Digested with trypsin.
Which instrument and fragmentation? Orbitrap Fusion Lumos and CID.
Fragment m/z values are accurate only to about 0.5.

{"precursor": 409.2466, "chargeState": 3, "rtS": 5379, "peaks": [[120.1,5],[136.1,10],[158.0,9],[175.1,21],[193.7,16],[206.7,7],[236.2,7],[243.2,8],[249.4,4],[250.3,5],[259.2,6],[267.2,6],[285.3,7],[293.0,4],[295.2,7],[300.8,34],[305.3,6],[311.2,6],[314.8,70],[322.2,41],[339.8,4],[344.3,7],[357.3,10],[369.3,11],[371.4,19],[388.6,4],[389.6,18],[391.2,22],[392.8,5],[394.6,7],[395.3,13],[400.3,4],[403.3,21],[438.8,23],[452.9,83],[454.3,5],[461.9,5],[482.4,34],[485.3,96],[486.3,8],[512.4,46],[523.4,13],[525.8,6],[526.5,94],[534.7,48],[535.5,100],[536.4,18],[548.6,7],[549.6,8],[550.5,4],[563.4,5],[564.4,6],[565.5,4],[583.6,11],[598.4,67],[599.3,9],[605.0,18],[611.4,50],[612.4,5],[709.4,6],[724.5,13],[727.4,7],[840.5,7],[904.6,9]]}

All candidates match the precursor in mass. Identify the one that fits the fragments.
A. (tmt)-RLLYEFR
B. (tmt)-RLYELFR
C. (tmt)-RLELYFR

Which one? C, (tmt)-RLELYFR. Series b and y, matched ions: 11 for A, 10 for B and 14 for C.

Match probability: 0.99
Annotation: 485.3 = y3 | 526.5 = b6(2+) | 452.9 = b5(2+) | 314.8 = b3(2+) | 598.4 = y4 | 611.4 = b3-NH3 | 322.2 = y2 | 482.4 = b2-NH3 | 403.3 = parent-H2O(3+) | 175.1 = y1 | 371.4 = b4(2+) | 193.7 = b1(2+) | 724.5 = b4-NH3 | 136.1 = Imm-Y | 904.6 = b5 | 599.3 = y4 M+1 | 158.0 = y1-NH3 | 243.2 = y3(2+) | 486.3 = y3 M+1 | 727.4 = y5 | 840.5 = y6 | 305.3 = y2-NH3 | 120.1 = Imm-F | 612.4 = b3-NH3 M+1 | 250.3 = b2(2+)